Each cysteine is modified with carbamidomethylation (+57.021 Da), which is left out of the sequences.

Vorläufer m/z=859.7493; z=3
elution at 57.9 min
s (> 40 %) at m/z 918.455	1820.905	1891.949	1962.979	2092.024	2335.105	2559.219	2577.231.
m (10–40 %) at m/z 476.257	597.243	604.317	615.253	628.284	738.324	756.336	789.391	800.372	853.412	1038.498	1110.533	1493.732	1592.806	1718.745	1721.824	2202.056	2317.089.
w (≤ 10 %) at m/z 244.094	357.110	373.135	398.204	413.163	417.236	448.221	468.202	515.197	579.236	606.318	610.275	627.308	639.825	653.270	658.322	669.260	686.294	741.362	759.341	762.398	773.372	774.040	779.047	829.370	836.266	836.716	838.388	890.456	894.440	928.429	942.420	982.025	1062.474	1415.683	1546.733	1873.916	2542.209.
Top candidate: EIDQEAAVEVSQLRDPQHDLER (confident, 99%)
Mods: none | Intensity explained: 62% | Bonds covered: 11 of 21 | Observed mass: 2576.226 Da
Interpreted peaks: internal DQE at 373.14, b4-H2O at 468.20, b5-H2O at 597.24, b5 at 615.25, y10²⁺ at 639.83, b6-NH3 at 669.26, b6 at 686.29, b8-H2O at 838.39, y7 at 894.44, y19²⁺ at 1110.53, y12 at 1493.73, y13 at 1592.81, y14 at 1721.82, y15 at 1820.91, y16-H2O at 1873.92, y16 at 1891.95, y17 at 1962.98, y18 at 2092.02, y19-H2O at 2202.06, y20-H2O at 2317.09, y20 at 2335.11, precursor at 2577.23

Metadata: Origin (species): Bos taurus. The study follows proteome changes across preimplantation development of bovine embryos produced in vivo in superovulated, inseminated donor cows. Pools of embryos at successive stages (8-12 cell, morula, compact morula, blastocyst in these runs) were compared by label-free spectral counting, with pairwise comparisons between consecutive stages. Embryo pools lysed, reduced, alkylated and Trypsin/LysC digested with PreOmics iST kit; one embryo-equivalent (~300 ng) on Aurora C18 nanoLC column, 120 min gradient, timsTOF Pro DDA-PASEF; spectral counting quantification. Conditions of this sample: strain: Holstein (donor dams); material: pooled embryos; setting: developed in vivo; time: 8-12 cell stage. Cleavage enzyme: trypsin. The peptides were measured on timsTOF Pro.